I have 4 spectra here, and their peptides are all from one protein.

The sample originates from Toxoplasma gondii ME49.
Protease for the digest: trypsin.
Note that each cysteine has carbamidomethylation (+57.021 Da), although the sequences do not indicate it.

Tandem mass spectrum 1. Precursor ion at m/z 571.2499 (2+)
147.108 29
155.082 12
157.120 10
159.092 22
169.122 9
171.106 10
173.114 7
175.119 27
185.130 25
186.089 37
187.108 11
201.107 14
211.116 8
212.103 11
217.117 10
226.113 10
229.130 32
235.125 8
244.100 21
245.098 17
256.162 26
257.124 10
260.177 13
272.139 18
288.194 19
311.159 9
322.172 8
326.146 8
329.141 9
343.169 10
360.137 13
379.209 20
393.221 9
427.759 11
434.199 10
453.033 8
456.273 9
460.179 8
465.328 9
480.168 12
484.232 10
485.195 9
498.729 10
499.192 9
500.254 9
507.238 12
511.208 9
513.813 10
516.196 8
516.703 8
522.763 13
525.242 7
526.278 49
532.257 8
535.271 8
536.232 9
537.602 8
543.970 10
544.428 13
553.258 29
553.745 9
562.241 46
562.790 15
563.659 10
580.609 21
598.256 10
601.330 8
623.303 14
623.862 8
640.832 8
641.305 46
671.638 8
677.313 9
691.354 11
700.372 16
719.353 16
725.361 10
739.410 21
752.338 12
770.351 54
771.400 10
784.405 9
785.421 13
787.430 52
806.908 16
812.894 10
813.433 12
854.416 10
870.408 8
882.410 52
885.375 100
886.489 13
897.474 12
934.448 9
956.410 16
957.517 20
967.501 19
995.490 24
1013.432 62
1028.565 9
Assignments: 175.119 (y1) | 379.209 (y3) | 526.278 (y4) | 641.305 (y5) | 770.351 (y6) | 885.375 (y7) | 956.410 (y8) | 1013.432 (y9) | 186.089 (b3) | 257.124 (b4) | 752.338 (y6-H2O) | 229.130 (a4) | 562.241 (precursor-H2O++)
ID: GAGADEDFGFR
Chance of being right: 99%

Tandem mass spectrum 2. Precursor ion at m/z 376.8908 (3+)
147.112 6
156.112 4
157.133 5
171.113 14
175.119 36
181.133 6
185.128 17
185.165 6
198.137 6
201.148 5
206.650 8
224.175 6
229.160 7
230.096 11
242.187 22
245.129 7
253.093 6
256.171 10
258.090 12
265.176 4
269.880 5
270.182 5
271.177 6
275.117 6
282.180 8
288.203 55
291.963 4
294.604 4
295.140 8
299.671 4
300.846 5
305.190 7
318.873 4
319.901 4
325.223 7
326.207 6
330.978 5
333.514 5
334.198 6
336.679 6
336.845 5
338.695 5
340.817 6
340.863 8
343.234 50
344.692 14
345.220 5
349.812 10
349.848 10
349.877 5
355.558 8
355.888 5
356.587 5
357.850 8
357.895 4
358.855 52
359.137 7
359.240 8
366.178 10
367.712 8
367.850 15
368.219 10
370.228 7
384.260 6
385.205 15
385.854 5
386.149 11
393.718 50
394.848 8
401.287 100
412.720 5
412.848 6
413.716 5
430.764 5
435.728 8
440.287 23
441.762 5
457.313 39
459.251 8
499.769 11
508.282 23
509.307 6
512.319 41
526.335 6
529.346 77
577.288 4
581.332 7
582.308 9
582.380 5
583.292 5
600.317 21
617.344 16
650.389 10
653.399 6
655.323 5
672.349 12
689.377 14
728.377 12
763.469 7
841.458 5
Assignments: 175.119 (y1) | 288.203 (y2) | 401.287 (y3) | 201.148 (y3++) | 529.346 (y4) | 265.176 (y4++) | 689.377 (y5) | 393.718 (y6++) | 242.187 (b2) | 343.234 (b3) | 440.287 (b4) | 600.317 (b5) | 728.377 (b6) | 841.458 (b7) | 271.177 (y2-NH3) | 384.260 (y3-NH3) | 512.319 (y4-NH3) | 672.349 (y5-NH3) | 336.679 (y5-NH3++) | 385.205 (y6-NH3++) | 435.728 (y7-NH3++) | 224.175 (b2-H2O) | 325.223 (b3-H2O) | 326.207 (b3-NH3) | 582.308 (b5-H2O) | 583.292 (b5-NH3) | 412.720 (b7-NH3++) | 230.096 (internal-PC-CO) | 258.090 (internal-PC) | 359.137 (internal-TPC) | 386.149 (internal-PCQ)
ID: KLTPCQLLR
Chance of being right: 99%

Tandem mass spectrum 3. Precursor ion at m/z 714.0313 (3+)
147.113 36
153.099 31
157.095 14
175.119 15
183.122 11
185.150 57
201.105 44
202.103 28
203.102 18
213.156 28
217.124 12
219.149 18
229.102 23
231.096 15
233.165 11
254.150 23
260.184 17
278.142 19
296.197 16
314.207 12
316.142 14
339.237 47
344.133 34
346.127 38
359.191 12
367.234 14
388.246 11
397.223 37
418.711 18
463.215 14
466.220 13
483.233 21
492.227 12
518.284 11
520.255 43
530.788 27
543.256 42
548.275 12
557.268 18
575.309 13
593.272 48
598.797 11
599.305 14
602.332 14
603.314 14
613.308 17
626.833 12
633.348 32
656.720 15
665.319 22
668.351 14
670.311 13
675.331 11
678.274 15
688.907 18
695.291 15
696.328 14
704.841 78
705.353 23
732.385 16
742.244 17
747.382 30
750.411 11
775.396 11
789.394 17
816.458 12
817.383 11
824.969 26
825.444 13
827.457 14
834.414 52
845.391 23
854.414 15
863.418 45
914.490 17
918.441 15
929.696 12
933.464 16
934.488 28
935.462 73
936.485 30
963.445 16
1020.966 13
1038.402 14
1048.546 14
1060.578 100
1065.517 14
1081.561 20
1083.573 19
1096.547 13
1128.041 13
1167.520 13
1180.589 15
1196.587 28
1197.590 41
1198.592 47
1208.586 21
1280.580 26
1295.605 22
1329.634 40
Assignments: 147.113 (y1) | 520.255 (y5) | 747.382 (y7) | 834.414 (y8) | 935.462 (y9) | 1048.546 (y10) | 1208.586 (y11) | 1295.605 (y12) | 863.418 (y16++) | 314.207 (b3) | 817.383 (y8-NH3) | 918.441 (y9-NH3) | 854.414 (y16-H2O++) | 296.197 (b3-H2O) | 914.490 (b9-H2O)
ID: VLTTPGYLSCLTSNLGNAMK
Chance of being right: 99%

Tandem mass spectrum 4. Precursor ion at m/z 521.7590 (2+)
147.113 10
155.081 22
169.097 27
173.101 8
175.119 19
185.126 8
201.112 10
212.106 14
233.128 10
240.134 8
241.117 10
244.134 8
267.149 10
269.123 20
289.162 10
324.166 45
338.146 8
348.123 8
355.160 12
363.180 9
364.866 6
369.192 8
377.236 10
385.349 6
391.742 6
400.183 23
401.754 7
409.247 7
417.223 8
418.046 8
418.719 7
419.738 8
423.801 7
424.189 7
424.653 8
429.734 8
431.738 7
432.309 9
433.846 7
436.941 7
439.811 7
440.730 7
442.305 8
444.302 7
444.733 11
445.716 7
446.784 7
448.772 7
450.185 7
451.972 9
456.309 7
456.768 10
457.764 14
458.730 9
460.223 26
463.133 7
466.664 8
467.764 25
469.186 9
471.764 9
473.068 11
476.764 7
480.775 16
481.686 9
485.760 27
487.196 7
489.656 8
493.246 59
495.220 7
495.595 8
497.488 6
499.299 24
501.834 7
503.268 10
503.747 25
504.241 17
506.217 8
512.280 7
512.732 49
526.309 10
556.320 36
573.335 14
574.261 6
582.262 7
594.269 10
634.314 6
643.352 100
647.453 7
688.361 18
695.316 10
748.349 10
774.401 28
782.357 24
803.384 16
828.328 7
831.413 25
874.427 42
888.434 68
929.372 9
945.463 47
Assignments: 175.119 (y1) | 289.162 (y3) | 499.299 (y5) | 556.320 (y6) | 643.352 (y7) | 831.413 (y9) | 888.434 (y10) | 493.246 (y11++) | 155.081 (b2) | 269.123 (b4) | 487.196 (b6) | 469.186 (b6-H2O)
ID: GPGGMSGPLGGR
Chance of being right: 99%

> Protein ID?
Helicase associated domain (Ha2) protein (TGME49_318440, A0A125YMN8).